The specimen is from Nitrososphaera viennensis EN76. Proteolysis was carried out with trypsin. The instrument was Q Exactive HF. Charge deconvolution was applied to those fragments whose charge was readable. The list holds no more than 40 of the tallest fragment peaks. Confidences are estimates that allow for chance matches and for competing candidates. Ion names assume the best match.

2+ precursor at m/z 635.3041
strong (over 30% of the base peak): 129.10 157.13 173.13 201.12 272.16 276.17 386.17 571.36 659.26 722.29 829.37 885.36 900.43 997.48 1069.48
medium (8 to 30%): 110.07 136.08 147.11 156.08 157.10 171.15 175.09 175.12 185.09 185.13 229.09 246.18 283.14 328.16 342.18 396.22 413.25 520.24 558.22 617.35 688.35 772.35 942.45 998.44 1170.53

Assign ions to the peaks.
{"175.12": "y1+", "276.17": "y2+", "520.24": "y4+", "722.29": "y6+", "885.36": "y7+", "998.44": "y8+", "1069.48": "y9+", "201.12": "b2+", "272.16": "b3+", "173.13": "a2+", "157.13": "int. IA-CO", "185.13": "int. IA", "136.08": "imm Y"}

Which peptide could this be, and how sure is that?
SIAIYSDEDTR (secure)

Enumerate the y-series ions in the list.
y1, y2, y4, y6, y7, y8 and y9.

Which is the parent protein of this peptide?
Acetyl-CoA/propionyl-CoA carboxylase, biotin carboxylation subunit (accC, A0A060HJZ9), residues 31 to 41.

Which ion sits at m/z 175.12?
mz=175.12; ion=y1+; description=the last residue (R), charge 1+